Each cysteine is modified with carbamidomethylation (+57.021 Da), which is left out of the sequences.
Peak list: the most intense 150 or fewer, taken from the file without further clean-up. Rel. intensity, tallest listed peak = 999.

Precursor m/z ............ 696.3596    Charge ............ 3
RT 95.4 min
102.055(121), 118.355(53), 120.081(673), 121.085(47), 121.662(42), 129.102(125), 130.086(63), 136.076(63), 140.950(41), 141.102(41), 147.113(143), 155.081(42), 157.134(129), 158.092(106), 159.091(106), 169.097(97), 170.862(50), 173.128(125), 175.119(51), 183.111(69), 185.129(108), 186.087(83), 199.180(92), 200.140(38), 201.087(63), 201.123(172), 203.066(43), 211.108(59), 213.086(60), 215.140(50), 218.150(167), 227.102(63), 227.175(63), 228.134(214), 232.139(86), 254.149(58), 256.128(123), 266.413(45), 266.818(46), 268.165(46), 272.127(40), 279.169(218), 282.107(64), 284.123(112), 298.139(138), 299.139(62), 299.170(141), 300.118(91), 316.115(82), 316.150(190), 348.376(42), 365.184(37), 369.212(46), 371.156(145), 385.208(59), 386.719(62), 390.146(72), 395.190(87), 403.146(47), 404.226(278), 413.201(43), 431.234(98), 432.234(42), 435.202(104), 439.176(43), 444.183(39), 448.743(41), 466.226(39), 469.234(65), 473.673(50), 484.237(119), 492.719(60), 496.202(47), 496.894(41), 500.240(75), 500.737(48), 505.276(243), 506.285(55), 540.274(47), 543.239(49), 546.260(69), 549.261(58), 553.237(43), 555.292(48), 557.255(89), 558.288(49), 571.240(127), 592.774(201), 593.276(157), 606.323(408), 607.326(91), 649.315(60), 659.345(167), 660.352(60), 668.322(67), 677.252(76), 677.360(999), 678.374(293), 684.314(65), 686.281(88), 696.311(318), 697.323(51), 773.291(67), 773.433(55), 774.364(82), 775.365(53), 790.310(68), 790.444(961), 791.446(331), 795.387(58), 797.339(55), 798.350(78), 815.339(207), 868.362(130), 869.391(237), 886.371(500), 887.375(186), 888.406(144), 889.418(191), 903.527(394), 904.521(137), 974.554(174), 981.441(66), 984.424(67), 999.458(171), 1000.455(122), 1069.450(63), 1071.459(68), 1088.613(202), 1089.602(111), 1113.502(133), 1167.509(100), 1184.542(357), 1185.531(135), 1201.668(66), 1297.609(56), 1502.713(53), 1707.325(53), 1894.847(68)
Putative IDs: {"LSDPASDEALNALLATTWAK": 0.99}
Modifications: none | Monoisotopic mass: 2086.0582 Da | Share of listed intensity explained: 61% | Cleavages seen: 16 of 19 | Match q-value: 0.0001 | Neutral mass: 2086.057 Da
Peaks accounted for: 102.055 immonium E, 129.102 y1-H2O, 130.086 y1-NH3, 141.102 internal-PA-CO, 147.113 y1, 157.134 internal-AL-CO, 158.092 internal-NA-CO, 159.091 immonium W, 169.097 internal-PA, 173.128 a2, 183.111 b2-H2O, 185.129 internal-AL, 186.087 internal-NA, 199.180 internal-LL-CO, 200.140 y2-H2O, 201.087 internal-EA, 201.123 b2, 203.066 internal-SD, 213.086 internal-DP, 218.150 y2, 227.175 internal-LL, 228.134 internal-LN, 256.128 internal-PAS, 282.107 internal-SDP-H2O, 284.123 internal-DPA, 298.139 b3-H2O, 299.139 b3-H2O+i, 299.170 internal-ALN, 300.118 internal-SDP, 316.115 internal-DEA, 316.150 b3, 371.156 internal-SDPA, 385.208 a4, 386.719 y7-H2O^2, 395.190 b4-H2O, 403.146 internal-ASDE, 404.226 y3, 413.201 b4, 466.226 b5-H2O, 484.237 b5, 505.276 y4, 606.323 y5, 607.326 y5+i, 659.345 y6-H2O, 660.352 y6-H2O+i, 677.360 y6, 790.444 y7, 791.446 y7+i, 797.339 b8-H2O, 815.339 b8, 868.362 b9-H2O, 886.371 b9, 887.375 b9+i, 903.527 y8, 974.554 y9, 981.441 b10-H2O, 999.458 b10, 1000.455 b10+i, 1088.613 y10, 1113.502 b11, 1167.509 b12-NH3, 1184.542 b12, 1297.609 b13

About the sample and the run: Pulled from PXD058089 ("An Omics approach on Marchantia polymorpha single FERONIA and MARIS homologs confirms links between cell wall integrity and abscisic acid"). Taxon: Marchantia polymorpha. Experimental condition: run type: fraction series; material: thallus with rhizoids; pooled conditions: Tak-1, Tak-2, Mpfer-1, Mpmri-1; extract: strong cation exchange fractionation; fraction: SCX fraction 5. The peptides come from proteins digested with trypsin. Instrument = Q Exactive Plus; fragmentation = HCD.